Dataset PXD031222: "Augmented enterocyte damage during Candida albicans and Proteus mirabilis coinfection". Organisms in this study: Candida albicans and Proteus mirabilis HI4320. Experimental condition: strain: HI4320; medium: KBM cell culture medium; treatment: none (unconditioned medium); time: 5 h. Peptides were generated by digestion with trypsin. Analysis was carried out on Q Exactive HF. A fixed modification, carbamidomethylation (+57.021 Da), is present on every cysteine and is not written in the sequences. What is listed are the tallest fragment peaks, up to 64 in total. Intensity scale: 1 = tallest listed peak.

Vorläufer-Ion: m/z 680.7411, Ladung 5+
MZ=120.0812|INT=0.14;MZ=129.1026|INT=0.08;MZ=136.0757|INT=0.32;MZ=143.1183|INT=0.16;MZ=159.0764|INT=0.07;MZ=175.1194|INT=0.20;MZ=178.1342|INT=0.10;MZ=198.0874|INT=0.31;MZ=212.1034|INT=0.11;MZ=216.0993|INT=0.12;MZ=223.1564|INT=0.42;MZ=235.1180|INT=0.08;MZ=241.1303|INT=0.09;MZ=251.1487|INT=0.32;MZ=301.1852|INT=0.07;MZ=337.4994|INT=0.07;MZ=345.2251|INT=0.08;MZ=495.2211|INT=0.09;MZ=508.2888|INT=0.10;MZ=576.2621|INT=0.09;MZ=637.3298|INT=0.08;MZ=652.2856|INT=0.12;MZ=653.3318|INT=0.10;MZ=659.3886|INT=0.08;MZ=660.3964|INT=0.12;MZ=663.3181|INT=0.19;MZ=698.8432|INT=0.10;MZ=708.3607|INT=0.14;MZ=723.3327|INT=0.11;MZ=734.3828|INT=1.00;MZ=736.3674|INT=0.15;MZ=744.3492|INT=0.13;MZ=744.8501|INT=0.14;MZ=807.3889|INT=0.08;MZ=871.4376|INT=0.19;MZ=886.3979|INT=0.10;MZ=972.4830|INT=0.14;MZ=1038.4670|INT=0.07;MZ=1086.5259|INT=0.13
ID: HIEDSVPHVCELALGGTAVGTGLNTHPEYAVR
Match probability: 0.90
Elemental formula: C147H231N43O48S; Intensity explained: 72%; Bond coverage: 13 of 31; Protein: Fumarate hydratase class II (fumC, B4EVY7); Species: Proteus mirabilis; Neutral mass: 3398.669 Da
What each peak is:
MZ=120.0812|INT=0.14 unassigned;MZ=129.1026|INT=0.08 unassigned;MZ=136.0757|INT=0.32 imm(Y);MZ=143.1183|INT=0.16 unassigned;MZ=159.0764|INT=0.07 int GT;MZ=175.1194|INT=0.20 y1;MZ=178.1342|INT=0.10 unassigned;MZ=198.0874|INT=0.31 int NT-H2O;MZ=212.1034|INT=0.11 unassigned;MZ=216.0993|INT=0.12 int NT;MZ=223.1564|INT=0.42 a2;MZ=235.1180|INT=0.08 int PH;MZ=241.1303|INT=0.09 unassigned;MZ=251.1487|INT=0.32 b2;MZ=301.1852|INT=0.07 unassigned;MZ=337.4994|INT=0.07 unassigned;MZ=345.2251|INT=0.08 y3;MZ=495.2211|INT=0.09 b4;MZ=508.2888|INT=0.10 y4;MZ=576.2621|INT=0.09 unassigned;MZ=637.3298|INT=0.08 y5;MZ=652.2856|INT=0.12 b11++;MZ=653.3318|INT=0.10 y31^5;MZ=659.3886|INT=0.08 unassigned;MZ=660.3964|INT=0.12 unassigned;MZ=663.3181|INT=0.19 b6-H2O;MZ=698.8432|INT=0.10 y13-H2O++;MZ=708.3607|INT=0.14 unassigned;MZ=723.3327|INT=0.11 unassigned;MZ=734.3828|INT=1.00 y6;MZ=736.3674|INT=0.15 unassigned;MZ=744.3492|INT=0.13 b13++;MZ=744.8501|INT=0.14 b13++ isotope;MZ=807.3889|INT=0.08 unassigned;MZ=871.4376|INT=0.19 y7;MZ=886.3979|INT=0.10 unassigned;MZ=972.4830|INT=0.14 y8;MZ=1038.4670|INT=0.07 unassigned;MZ=1086.5259|INT=0.13 y9